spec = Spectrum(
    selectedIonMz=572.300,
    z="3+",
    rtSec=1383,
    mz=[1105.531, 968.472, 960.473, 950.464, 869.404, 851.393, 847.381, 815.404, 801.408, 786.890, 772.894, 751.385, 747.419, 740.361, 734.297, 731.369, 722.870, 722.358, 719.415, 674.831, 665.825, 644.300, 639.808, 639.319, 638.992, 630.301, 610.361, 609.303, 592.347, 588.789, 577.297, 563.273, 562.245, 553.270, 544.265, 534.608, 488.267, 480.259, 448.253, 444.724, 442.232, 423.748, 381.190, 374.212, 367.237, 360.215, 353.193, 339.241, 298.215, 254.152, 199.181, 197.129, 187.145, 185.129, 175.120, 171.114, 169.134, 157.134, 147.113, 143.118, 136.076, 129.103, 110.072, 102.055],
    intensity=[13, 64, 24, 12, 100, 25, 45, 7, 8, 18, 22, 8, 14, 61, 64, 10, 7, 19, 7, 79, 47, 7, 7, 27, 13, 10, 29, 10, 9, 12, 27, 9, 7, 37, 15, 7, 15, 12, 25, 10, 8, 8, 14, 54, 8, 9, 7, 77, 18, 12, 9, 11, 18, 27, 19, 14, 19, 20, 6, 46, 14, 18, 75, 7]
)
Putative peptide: GIT(-18.01)IATAHVEYETATR
ID confidence: toss-up
Could also be: GITIAT(-18.01)AHVEYETATR - toss-up
Same sequence; the site is what is uncertain.
Neutral mass: 1713.878 Da
Peak labels, taking the likeliest candidate:
102.055 imm. E
110.072 imm. H
136.076 imm. Y
143.118 a2
157.134 int. IA-CO
169.134 int. IT(-18.01)-CO
171.114 b2
175.120 y1
185.129 int. IA
197.129 int. IT(-18.01)
254.152 b3
339.241 a4
367.237 b4
374.212 b8++
381.190 int. ATAH
423.748 b9++
448.253 y4
488.267 b10++
544.265 y9-H2O++
553.270 y9++
577.297 y5
588.789 y10++
592.347 b7-H2O
610.361 b7
630.301 y11-H2O++
639.319 y11++
665.825 y12-H2O++
674.831 y12++
722.358 y6-H2O
731.369 y13++
740.361 y6
747.419 b8
772.894 y14++
851.393 y7-H2O
869.404 y7
950.464 y8-H2O
968.472 y8
1105.531 y9

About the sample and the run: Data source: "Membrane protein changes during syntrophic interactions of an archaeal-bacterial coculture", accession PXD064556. The study's record names Nitratidesulfovibrio vulgaris str. Hildenborough and Methanococcus maripaludis S2. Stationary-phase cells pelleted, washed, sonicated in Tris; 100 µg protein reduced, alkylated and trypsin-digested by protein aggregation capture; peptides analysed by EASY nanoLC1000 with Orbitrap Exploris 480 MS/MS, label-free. Conditions of this sample: material: whole cells; medium: CCMA medium, anaerobic, 37 °C; time: stationary phase. Enzymatic digestion was performed using trypsin. Instrument: Orbitrap Exploris 480, HCD.